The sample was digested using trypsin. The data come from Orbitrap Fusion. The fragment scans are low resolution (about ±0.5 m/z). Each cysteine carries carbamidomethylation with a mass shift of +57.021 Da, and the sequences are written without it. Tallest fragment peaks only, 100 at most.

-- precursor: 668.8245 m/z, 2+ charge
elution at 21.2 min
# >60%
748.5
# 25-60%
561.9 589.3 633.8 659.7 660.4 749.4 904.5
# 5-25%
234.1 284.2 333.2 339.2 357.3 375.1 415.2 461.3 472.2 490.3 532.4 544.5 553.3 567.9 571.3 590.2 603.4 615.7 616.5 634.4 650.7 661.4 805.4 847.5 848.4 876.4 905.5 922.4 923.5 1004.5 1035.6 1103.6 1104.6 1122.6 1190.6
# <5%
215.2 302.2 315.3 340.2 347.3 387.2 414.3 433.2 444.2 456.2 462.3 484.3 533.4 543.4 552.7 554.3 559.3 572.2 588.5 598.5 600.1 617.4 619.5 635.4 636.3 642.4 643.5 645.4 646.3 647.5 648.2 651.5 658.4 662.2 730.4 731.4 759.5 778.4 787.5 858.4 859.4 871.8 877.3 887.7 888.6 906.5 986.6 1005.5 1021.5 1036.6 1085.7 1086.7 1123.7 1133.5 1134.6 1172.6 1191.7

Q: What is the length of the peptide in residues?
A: The peptide has 13 residues.

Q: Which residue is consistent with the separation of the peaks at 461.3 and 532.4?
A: The two peaks differ by 71.1; this matches alanine (A), residue mass 71.0.

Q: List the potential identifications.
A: VDSMGVSEAQVSK [confident, 99%]

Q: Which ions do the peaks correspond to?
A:
| m/z | ion |
|---|---|
| 215.2 | b(2) |
| 234.1 | y(2) |
| 284.2 | b(3)-H2O |
| 302.2 | b(3) |
| 315.3 | y(3)-H2O |
| 333.2 | y(3) |
| 415.2 | b(4)-H2O |
| 433.2 | b(4) |
| 461.3 | y(4) |
| 472.2 | b(5)-H2O |
| 490.3 | b(5) |
| 532.4 | y(5) |
| 533.4 | y(5) 13C |
| 561.9 | y(11)^2 |
| 571.3 | b(6)-H2O |
| 572.2 | b(6)-H2O 13C |
| 589.3 | b(6) |
| 590.2 | b(6) 13C |
| 643.5 | y(6)-H2O |
| 658.4 | b(7)-H2O |
| 659.7 | prec-H2O^2 |
| 661.4 | y(6) |
| 662.2 | y(6) 13C |
| 730.4 | y(7)-H2O |
| 748.5 | y(7) |
| 749.4 | y(7) 13C |
| 805.4 | b(8) |
| 847.5 | y(8) |
| 858.4 | b(9)-H2O |
| 859.4 | b(9)-H2O 13C |
| 876.4 | b(9) |
| 877.3 | b(9) 13C |
| 904.5 | y(9) |
| 905.5 | y(9) 13C |
| 1004.5 | b(10) |
| 1005.5 | b(10) 13C |
| 1035.6 | y(10) |
| 1036.6 | y(10) 13C |
| 1103.6 | b(11) |
| 1122.6 | y(11) |
| 1123.7 | y(11) 13C |
| 1190.6 | b(12) |
| 1191.7 | b(12) 13C |